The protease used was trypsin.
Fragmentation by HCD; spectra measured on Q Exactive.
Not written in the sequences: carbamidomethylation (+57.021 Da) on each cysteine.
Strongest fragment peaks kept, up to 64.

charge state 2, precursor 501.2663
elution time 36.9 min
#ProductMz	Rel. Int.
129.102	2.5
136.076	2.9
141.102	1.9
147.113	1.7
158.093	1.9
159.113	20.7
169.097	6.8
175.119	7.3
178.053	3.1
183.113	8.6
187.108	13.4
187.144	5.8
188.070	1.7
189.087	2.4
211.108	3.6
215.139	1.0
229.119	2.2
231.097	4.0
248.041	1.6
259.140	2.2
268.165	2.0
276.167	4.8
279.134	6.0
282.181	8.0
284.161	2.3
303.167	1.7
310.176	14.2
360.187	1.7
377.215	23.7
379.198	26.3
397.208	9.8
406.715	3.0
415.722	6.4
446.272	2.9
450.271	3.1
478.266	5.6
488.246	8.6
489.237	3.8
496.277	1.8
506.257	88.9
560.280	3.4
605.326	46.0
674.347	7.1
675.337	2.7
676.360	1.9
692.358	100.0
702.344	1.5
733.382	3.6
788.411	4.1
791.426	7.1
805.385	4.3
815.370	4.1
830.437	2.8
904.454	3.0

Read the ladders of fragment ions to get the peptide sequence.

The 2+ precursor ion, m/z 501.2663, has neutral mass 1000.518 Da.

y series, C-terminal residue first, counted from water plus a proton (19.018):
y1 175.119: +156.101 = R
y2 276.167: +101.048 = T
y3 377.215: +101.048 = T
y4 506.257: +129.042 = E
y5 605.326: +99.069 = V
y6 692.358: +87.032 = S
y7 791.426: +99.068 = V
Mass difference, last y ion to MH+: 210.10 = a gap (residues unknown)

Series: b; read from: N-terminus; start: a proton (1.007):
b? 211.108: +210.101 = a gap (residues unknown)
b? 310.176: +99.068 = V
b? 397.208: +87.032 = S
b? 496.277: +99.069 = V

That gives <210.101>VSVETTR; these steps do not settle the rest.

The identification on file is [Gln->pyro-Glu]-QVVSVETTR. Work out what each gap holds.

[Gln->pyro-Glu]-QV accounts for the 210.101 gap (calc. 210.100).
Peptide mass: 1000.519 Da (calculated).

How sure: near certain
Explained peaks: [(175.119, "y1"), (276.167, "y2"), (377.215, "y3"), (506.257, "y4"), (605.326, "y5"), (303.167, "y5^2+"), (692.358, "y6"), (791.426, "y7"), (211.108, "b2"), (310.176, "b3"), (397.208, "b4"), (496.277, "b5"), (158.093, "y1-NH3"), (259.140, "y2-NH3"), (360.187, "y3-NH3"), (488.246, "y4-H2O"), (674.347, "y6-H2O"), (675.337, "y6-NH3"), (379.198, "b4-H2O"), (478.266, "b5-H2O"), (183.113, "a2"), (282.181, "a3"), (159.113, "int(VS-CO)"), (169.097, "int(VS-H2O)"), (187.108, "int(VS)"), (229.119, "int(VE)"), (231.097, "int(ET)")]
Probably co-isolated: GLPGTEGTLR, charge 2, m/z 500.77; its peaks: b3 268.165, y4 446.272, y6 676.360, y7 733.382, y8 830.437